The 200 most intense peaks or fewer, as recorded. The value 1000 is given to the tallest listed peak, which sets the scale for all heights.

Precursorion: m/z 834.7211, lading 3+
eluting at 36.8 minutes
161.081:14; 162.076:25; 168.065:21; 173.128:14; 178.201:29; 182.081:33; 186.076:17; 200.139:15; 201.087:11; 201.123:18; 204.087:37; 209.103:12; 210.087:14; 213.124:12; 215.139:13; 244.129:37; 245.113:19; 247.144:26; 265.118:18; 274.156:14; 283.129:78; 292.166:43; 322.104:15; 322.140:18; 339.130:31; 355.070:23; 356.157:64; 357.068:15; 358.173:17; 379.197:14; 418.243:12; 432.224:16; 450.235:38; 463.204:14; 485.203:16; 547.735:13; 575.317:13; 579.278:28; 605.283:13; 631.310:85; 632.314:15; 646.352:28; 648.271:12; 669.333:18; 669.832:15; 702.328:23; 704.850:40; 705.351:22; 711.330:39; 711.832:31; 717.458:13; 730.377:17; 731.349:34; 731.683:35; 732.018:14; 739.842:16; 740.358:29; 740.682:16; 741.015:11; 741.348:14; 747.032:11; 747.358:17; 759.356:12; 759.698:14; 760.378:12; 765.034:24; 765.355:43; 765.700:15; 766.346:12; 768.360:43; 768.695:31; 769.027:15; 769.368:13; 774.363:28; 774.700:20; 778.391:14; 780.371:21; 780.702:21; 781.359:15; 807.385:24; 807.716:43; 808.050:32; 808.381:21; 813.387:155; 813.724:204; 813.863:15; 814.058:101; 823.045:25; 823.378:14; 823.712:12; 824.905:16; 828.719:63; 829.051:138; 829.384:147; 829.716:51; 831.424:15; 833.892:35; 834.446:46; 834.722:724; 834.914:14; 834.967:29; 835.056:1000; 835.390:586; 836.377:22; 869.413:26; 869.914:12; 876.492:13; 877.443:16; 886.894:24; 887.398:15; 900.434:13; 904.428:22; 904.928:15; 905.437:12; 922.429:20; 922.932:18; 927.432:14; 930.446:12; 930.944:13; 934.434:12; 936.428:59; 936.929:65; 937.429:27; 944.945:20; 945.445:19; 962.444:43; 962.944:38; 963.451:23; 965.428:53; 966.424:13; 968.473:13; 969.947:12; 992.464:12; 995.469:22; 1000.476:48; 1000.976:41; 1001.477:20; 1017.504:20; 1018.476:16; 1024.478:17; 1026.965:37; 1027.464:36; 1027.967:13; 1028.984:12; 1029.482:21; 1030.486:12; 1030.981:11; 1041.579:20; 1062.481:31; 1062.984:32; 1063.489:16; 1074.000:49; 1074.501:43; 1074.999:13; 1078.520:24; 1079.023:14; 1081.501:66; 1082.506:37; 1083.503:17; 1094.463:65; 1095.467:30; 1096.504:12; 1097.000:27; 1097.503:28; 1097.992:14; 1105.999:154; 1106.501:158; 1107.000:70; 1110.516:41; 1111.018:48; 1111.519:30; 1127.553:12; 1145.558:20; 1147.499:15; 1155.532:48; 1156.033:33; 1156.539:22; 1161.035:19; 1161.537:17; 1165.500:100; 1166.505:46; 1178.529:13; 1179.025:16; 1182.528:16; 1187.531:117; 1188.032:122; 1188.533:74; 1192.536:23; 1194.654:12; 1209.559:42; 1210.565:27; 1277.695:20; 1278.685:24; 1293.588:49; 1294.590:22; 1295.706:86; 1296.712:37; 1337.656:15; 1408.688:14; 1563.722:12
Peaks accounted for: 182.081 = y1 | 283.129 = y2 | 631.310 = y5 | 730.377 = y6 | 877.443 = y7 | 1024.478 = y8 | 1081.501 = y9 | 1209.559 = y10 | 605.283 = y10^2+ | 1337.656 = y11 | 669.333 = y11^2+ | 1408.688 = y12 | 704.850 = y12^2+ | 869.413 = y15^2+ | 962.444 = y17^2+ | 1026.965 = y18^2+ | 1062.481 = y19^2+ | 1105.999 = y20^2+ | 1187.531 = y21^2+ | 292.166 = b2 | 379.197 = b3 | 450.235 = b4 | 579.278 = b5 | 836.377 = b8 | 965.428 = b9 | 1094.463 = b10 | 547.735 = b10^2+ | 1165.500 = b11 | 1293.588 = b12 | 711.330 = b13^2+ | 739.842 = b14^2+ | 886.894 = b16^2+ | 936.428 = b17^2+ | 1000.476 = b18^2+ | 1028.984 = b19^2+ | 1110.516 = b20^2+ | 1161.035 = b21^2+ | 265.118 = y2-H2O | 485.203 = y4-H2O | 1017.504 = y9-CH4SO | 1145.558 = y10-CH4SO | 1192.536 = y10-NH3 | 930.446 = y17-CH4SO^2+ | 1030.486 = y19-CH4SO^2+ | 1074.000 = y20-CH4SO^2+ | 1097.000 = y20-H2O^2+ | 1155.532 = y21-CH4SO^2+ | 1178.529 = y21-H2O^2+ | 274.156 = b2-H2O | 432.224 = b4-H2O | 1147.499 = b11-H2O | 702.328 = b13-H2O^2+ | 808.381 = a8 | 937.429 = a9 | 813.387 = prec-CH4SO^3+ | 828.719 = prec-H2O^3+ | 829.051 = prec-NH3^3+ | 834.722 = prec^3+ | 200.139 = AK internal | 201.087 = AE internal | 247.144 = FV internal | 322.140 = YSA internal | 632.314 = y5 isotope | 669.832 = y11^2+ isotope | 705.351 = y12^2+ isotope | 711.832 = b13^2+ isotope | 813.724 = prec-CH4SO^3+ isotope | 814.058 = prec-CH4SO^3+ 2nd isotope | 829.384 = prec-NH3^3+ isotope | 829.716 = prec-NH3^3+ 2nd isotope | 835.056 = prec^3+ isotope | 835.390 = prec^3+ 2nd isotope | 869.914 = y15^2+ isotope | 887.398 = b16^2+ isotope | 930.944 = y17-CH4SO^2+ isotope | 936.929 = b17^2+ isotope | 962.944 = y17^2+ isotope | 963.451 = y17^2+ 2nd isotope | 966.424 = b9 isotope | 1000.976 = b18^2+ isotope | 1001.477 = b18^2+ 2nd isotope | 1027.464 = y18^2+ isotope | 1027.967 = y18^2+ 2nd isotope | 1029.482 = b19^2+ isotope | 1030.981 = y19-CH4SO^2+ isotope | 1062.984 = y19^2+ isotope | 1063.489 = y19^2+ 2nd isotope | 1074.501 = y20-CH4SO^2+ isotope | 1074.999 = y20-CH4SO^2+ 2nd isotope | 1082.506 = y9 isotope | 1083.503 = y9 2nd isotope | 1095.467 = b10 isotope | 1097.503 = y20-H2O^2+ isotope | 1106.501 = y20^2+ isotope | 1107.000 = y20^2+ 2nd isotope | 1111.018 = b20^2+ isotope | 1111.519 = b20^2+ 2nd isotope | 1156.033 = y21-CH4SO^2+ isotope | 1156.539 = y21-CH4SO^2+ 2nd isotope | 1161.537 = b21^2+ isotope | 1166.505 = b11 isotope | 1179.025 = y21-H2O^2+ isotope | 1188.032 = y21^2+ isotope | 1188.533 = y21^2+ 2nd isotope | 1210.565 = y10 isotope | 1294.590 = b12 isotope
First choice: KYSAEGEAEEAKQGM[+15.9949]FVKGYTY - near certain
Modifications: oxidation on M15; Formula: C111H164N26O38S; Matched intensity: 77%; Cleavages seen: 20 of 21; Neutral mass: 2501.141 Da; Residues whose order the peaks leave open: G6-E7

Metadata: The sample material stems from Physcomitrium patens. Conditions of this sample: material: gametophore; extract: endogenous peptides. No protease was used to prepare these peptides. Setup: Q Exactive HF, HCD.